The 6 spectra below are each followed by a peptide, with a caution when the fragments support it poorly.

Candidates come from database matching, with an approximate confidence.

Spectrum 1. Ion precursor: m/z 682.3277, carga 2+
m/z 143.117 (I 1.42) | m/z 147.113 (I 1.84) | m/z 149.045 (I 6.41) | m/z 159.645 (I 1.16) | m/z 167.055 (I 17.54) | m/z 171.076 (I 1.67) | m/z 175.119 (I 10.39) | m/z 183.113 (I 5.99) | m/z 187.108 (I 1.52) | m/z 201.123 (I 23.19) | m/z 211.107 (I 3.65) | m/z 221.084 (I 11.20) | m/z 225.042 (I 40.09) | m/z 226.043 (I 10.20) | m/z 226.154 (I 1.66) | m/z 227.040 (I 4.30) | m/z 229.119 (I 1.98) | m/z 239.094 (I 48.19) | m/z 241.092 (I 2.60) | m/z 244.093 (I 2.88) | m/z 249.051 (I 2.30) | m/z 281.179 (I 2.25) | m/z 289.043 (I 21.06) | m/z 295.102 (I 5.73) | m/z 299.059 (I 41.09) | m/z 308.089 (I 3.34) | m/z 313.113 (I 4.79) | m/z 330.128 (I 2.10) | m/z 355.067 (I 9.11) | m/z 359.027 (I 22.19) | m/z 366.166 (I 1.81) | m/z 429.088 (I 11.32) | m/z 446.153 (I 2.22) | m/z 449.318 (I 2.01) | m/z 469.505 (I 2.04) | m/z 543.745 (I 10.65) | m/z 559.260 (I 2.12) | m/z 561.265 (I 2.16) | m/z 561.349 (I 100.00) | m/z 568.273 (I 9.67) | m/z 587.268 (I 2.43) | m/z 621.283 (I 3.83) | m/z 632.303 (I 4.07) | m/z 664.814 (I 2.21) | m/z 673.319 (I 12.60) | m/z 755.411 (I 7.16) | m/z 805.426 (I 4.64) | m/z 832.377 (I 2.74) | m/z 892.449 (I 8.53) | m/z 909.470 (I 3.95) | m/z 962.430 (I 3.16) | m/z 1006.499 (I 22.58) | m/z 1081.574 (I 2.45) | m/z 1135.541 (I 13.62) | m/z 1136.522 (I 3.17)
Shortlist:
1. EVENSEDPK[Methyl]FR | 85%
Mods: methylation on K9
Calculated monoisotopic mass: 1362.6416 Da
From protein: Vinculin (VCL, P18206)
Neutral mass: 1362.641 Da
Matched peaks: y1 = 175.12, a2 = 201.12, b2-18 = 211.11, b2 = 229.12, internal-NSED = 446.15, y9-18^2 = 559.26, y4 = 561.35, y9^2 = 568.27, prec-18^2 = 673.32, y6 = 805.43, y7 = 892.45, y8 = 1006.50, y9 = 1135.54

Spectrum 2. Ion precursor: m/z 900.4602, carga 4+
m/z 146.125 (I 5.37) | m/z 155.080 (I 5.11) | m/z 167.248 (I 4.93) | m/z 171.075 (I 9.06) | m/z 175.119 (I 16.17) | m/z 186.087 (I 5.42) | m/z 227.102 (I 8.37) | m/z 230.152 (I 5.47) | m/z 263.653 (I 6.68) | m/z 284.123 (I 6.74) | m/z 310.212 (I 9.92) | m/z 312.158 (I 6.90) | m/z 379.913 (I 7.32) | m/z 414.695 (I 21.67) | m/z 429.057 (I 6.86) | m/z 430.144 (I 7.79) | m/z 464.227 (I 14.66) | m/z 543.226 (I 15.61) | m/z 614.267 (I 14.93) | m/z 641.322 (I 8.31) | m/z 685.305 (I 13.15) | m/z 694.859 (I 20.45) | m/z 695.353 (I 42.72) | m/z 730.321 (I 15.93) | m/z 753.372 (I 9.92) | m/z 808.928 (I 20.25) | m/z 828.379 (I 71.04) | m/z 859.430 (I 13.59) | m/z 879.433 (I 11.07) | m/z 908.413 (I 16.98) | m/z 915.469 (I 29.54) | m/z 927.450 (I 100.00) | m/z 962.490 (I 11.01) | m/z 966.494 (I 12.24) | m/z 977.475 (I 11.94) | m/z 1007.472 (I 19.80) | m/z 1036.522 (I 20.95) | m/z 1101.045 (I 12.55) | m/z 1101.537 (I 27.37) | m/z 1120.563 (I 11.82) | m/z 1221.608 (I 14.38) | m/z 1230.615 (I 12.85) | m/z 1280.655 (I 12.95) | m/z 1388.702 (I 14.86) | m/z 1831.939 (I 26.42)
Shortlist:
1. REEEANVVLTGTVEEILNVDPVQHTYSC[Carbamidomethyl]K[Methyl]VR | 35%
Neutral mass: 3597.812 Da
Matched peaks: y1 = 175.12, internal-AN = 186.09, b7^2 = 414.70, b8^2 = 464.23, b12-18^2 = 641.32, y11^2 = 694.86, b7 = 828.38, y15^2 = 915.47, b8 = 927.45, y17^2 = 1036.52, y18^2 = 1101.05, y11 = 1388.70

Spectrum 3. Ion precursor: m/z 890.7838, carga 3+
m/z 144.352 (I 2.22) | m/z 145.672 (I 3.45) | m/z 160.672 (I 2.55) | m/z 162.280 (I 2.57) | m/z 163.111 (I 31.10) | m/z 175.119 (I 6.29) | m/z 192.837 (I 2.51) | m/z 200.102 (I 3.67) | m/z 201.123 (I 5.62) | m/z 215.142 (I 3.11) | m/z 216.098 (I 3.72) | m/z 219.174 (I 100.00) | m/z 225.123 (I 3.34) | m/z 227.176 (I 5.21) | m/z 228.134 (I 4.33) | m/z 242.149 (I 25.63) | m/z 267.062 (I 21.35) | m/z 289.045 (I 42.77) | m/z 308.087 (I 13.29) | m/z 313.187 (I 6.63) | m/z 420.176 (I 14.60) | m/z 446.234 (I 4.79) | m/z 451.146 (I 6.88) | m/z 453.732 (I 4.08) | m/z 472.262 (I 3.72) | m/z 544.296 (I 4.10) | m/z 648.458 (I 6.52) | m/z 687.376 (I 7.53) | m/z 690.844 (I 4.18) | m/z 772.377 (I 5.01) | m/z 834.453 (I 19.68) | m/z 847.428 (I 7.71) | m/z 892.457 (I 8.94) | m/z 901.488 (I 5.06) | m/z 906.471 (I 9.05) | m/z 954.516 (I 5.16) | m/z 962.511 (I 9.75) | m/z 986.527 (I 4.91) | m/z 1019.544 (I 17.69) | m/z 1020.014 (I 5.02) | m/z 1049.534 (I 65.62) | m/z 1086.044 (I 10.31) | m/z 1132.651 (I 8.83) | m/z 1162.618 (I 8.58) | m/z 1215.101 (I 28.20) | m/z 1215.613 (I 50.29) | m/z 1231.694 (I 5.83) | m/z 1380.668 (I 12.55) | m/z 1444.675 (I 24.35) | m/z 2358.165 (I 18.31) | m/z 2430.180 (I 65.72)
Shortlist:
1. IQASTMAFK[Methyl]QMEQISQFLQAAER | 65%
2. IQASTMAFKQME[Methyl]QISQFLQAAER | 20%
From protein: Transgelin-2 (TAGLN2, P37802)
Neutral mass: 2669.330 Da
Matched peaks, taking the likeliest candidate: y1 = 175.12, b2-17 = 225.12, b2 = 242.15, b3 = 313.19, y4 = 446.23, y6 = 687.38, b12^2 = 690.84, y7 = 834.45, y8 = 962.51, y17^2 = 1020.01, y9 = 1049.53, y10 = 1162.62, y21^2 = 1215.10, y21^2 13C = 1215.61, b12 = 1380.67, y20 = 2358.17

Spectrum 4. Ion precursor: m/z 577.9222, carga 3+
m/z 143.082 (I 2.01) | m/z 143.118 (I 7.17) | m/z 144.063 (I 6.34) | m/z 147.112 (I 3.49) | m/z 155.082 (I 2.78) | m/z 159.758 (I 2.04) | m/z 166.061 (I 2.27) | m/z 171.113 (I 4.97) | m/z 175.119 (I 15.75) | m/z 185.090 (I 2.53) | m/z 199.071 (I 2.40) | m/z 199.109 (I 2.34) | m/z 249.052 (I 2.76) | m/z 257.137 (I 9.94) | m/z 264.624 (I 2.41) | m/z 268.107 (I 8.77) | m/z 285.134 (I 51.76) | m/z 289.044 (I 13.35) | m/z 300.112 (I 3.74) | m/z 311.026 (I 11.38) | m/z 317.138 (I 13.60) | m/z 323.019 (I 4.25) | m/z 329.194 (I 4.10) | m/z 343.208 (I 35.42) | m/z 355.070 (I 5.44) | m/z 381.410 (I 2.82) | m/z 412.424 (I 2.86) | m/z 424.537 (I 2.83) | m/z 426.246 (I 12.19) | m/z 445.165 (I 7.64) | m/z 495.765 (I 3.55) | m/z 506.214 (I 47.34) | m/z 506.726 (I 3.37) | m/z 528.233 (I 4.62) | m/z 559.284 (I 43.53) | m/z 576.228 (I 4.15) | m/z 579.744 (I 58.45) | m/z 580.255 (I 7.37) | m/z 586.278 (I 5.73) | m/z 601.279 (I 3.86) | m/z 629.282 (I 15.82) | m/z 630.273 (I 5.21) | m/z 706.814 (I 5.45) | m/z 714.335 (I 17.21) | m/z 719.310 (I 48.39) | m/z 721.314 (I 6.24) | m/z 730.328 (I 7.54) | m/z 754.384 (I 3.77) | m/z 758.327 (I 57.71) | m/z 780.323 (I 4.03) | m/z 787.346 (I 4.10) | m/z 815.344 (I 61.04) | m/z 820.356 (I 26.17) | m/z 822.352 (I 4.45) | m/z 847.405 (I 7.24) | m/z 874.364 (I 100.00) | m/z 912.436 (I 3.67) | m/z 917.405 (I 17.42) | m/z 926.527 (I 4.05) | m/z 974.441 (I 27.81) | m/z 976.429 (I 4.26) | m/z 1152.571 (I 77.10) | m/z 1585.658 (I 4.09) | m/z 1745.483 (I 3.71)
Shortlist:
1. C[Carbamidomethyl]RPNTQ[Deamidated]GPTC[Carbamidomethyl]SEPAR | 90%
Mods: carbamidomethylation on C1, deamidation on Q6 and carbamidomethylation on C10
Calculated monoisotopic mass: 1730.7465 Da
From protein: Laminin subunit alpha-5 (LAMA5, O15230)
Neutral mass: 1730.745 Da
Matched peaks: y1 = 175.12, b4^2 = 264.62, b2-17 = 300.11, b2 = 317.14, y3 = 343.21, b4 = 528.23, y5 = 559.28, b5 = 629.28, y6 = 719.31, a6 = 730.33, b6 = 758.33, a7 = 787.35, b7 = 815.34, y7 = 820.36, y8 = 917.41, y9 = 974.44

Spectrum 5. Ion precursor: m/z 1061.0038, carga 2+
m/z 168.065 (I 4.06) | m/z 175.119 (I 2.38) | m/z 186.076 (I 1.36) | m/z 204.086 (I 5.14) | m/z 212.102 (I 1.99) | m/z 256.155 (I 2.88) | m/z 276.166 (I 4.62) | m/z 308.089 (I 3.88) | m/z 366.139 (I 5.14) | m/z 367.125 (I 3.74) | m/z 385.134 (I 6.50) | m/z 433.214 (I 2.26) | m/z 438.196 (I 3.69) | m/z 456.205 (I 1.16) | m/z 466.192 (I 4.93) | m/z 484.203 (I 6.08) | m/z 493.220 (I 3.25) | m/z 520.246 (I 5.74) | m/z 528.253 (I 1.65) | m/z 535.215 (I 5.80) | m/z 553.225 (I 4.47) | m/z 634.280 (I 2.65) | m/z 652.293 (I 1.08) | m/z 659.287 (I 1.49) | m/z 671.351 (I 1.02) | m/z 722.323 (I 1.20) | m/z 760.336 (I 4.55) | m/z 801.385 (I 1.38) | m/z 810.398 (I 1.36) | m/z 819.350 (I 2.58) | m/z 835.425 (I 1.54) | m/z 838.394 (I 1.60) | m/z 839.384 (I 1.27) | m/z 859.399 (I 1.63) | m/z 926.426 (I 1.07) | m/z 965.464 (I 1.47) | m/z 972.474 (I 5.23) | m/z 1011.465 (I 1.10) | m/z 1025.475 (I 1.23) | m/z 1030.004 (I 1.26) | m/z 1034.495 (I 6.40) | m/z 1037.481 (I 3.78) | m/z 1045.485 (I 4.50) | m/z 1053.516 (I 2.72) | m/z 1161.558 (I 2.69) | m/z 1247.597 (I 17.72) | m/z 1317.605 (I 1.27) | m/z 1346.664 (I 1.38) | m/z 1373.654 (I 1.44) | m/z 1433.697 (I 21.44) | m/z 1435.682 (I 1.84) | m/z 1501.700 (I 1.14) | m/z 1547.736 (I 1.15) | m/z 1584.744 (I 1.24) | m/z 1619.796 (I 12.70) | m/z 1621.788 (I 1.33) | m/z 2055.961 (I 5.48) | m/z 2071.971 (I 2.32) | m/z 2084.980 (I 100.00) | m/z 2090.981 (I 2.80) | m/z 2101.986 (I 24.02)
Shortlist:
1. LASAEM[Oxidation]QGSELQVTMHDTR as its M+1 isotope | 85%
Mods: oxidation on M6
Calculated monoisotopic mass: 2118.9674 Da
From protein: Basal cell adhesion molecule (BCAM, P50895)
Neutral mass: 2119.993 Da (M+1 peak)
Matched peaks: y1 = 175.12, y2 = 276.17, y4 = 528.25, y5 = 659.29, y6 = 760.34, y7 = 859.40, y12 = 1373.65, y13 = 1501.70, y14-64 = 1584.74

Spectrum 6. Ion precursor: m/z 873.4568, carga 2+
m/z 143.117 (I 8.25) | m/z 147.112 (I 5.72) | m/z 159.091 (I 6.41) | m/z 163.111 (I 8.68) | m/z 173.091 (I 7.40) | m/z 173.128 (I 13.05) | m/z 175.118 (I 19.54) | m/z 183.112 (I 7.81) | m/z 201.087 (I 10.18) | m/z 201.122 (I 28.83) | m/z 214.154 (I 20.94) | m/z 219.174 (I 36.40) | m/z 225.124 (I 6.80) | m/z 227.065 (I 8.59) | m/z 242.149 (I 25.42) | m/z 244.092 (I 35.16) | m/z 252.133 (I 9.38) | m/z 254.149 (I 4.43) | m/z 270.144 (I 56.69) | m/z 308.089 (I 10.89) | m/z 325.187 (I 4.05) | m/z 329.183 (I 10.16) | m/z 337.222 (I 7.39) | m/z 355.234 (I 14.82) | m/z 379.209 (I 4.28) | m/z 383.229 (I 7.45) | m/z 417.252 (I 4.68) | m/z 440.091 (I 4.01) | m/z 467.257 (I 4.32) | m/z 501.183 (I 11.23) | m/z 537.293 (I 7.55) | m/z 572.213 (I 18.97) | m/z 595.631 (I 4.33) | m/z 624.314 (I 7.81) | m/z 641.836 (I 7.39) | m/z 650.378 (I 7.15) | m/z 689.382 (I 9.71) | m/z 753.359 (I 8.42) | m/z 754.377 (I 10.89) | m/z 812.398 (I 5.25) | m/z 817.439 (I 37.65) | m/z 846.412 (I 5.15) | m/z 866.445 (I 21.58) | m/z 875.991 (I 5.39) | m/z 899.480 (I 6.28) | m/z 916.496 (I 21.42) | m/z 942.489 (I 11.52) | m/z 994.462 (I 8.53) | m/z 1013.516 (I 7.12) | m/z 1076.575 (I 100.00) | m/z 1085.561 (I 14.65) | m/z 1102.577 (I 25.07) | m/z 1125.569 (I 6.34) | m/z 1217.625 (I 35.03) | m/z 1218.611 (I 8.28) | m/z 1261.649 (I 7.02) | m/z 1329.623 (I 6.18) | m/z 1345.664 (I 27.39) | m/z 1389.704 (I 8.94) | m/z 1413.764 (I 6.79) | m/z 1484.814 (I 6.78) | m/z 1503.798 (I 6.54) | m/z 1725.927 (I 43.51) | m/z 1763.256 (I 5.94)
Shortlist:
1. VTSIQDWVQK[Methyl]TIAEN | 85%
Mods: methylation on K10
Calculated monoisotopic mass: 1744.8996 Da
From protein: Haptoglobin (HP, P00738)
Neutral mass: 1744.899 Da
Matched peaks: immonium W = 159.09, a2 = 173.13, b2-18 = 183.11, b2 = 201.12, y2-18 = 244.09, b3-18 = 270.14, internal-SIQ = 329.18, b4-18 = 383.23, b11-18^2 = 641.84, y6 = 689.38, b7-18 = 812.40, y7 = 817.44, y8-17 = 899.48, y8 = 916.50, y9-17 = 1085.56, y9 = 1102.58, y10 = 1217.63, y11 = 1345.66, b12 = 1413.76, b13 = 1484.81

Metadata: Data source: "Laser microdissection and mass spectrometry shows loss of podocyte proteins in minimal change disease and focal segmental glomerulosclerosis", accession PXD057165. The sample under study is from Homo sapiens. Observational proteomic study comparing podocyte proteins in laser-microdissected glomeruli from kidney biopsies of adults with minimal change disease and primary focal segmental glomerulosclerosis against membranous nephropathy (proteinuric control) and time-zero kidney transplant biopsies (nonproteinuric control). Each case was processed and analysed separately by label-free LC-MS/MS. Protein digestion was performed with trypsin. These spectra were measured on Q Exactive.